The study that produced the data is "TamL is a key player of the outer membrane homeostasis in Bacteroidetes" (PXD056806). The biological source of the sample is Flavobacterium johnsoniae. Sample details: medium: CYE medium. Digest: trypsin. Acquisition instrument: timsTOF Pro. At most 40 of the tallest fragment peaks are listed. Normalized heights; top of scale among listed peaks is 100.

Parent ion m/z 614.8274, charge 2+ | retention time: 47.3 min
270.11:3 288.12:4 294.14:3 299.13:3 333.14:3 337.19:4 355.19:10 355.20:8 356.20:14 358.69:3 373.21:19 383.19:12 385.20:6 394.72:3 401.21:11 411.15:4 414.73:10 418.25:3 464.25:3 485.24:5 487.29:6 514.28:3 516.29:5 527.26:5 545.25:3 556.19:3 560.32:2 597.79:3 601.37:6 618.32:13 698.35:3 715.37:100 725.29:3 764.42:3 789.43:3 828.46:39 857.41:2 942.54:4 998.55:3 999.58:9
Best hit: Q[Deamidated]TGILPNSELR - confident, 98%
Formula: C52H89N15O19
Precursor error: -4.6 ppm
Explained intensity: 64%
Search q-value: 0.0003
From protein: SusC-like TonB-dependent receptor (Fjoh_0403, A5FMY7)
Protein positions: 387-397
Protein's organism: Flavobacterium johnsoniae
Neutral mass: 1227.640 Da
Order taken from the database: Q1-T2, N7-R11
Identified fragments: y6 715.37 | y7 828.46 | a4 373.21 | y5 618.32 | b4-H2O 383.19 | b4 401.21 | y7++ 414.73 | b3 288.12 | int PNS 299.13 | y9 998.55 | b3-H2O 270.11 | b5 514.28 | y6-NH3 698.35